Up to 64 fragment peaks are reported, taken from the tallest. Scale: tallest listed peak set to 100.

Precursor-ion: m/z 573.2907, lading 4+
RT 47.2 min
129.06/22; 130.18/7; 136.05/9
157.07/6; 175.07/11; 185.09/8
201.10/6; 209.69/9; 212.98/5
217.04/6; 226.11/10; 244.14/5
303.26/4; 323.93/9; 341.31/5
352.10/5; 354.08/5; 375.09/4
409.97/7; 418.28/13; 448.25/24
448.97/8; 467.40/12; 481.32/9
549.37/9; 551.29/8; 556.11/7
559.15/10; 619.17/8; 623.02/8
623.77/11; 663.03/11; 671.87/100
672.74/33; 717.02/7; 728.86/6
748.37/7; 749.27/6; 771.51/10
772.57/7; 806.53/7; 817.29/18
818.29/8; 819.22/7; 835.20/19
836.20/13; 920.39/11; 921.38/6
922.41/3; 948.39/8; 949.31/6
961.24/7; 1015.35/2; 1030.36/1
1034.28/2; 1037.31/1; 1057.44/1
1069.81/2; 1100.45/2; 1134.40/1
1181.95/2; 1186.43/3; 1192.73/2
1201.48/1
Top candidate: YRDLAESLPQQEVDLDSRR
ID confidence: confident, 99%
Monoisotopic mass: 2289.1349 Da
Intensity explained: 52%
Bonds covered: 9 of 18
Labelled peaks:
| m/z | ion |
|---|---|
| 175.07 | y1 |
| 209.69 | y3(2+) |
| 323.93 | y5(2+) |
| 559.15 | y9(2+) |
| 623.77 | y10(2+) |
| 671.87 | y11(2+) |
| 448.25 | y11(3+) |
| 619.17 | b5 |
| 748.37 | b6 |
| 835.20 | b7 |
| 948.39 | b8 |
| 157.07 | y1-H2O |
| 663.03 | y11-H2O(2+) |
| 303.26 | b2-NH3 |
| 817.29 | b7-H2O |
| 418.28 | y3 or b7(2+) |
| 920.39 | a8 or y16-NH3(2+) |
| 136.05 | imm. Y |
| 818.29 | b7-H2O+i |
| 836.20 | b7+i |

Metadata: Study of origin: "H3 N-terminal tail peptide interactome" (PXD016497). Species of origin: Xenopus laevis. Sample details: material: egg extract; extract: biotinylated H3.3 N-terminal tail peptide pull-down, streptavidin beads. Enzyme: trypsin. Data were collected with HCD fragmentation on Orbitrap Fusion. Fragment tolerance: 0.5 m/z.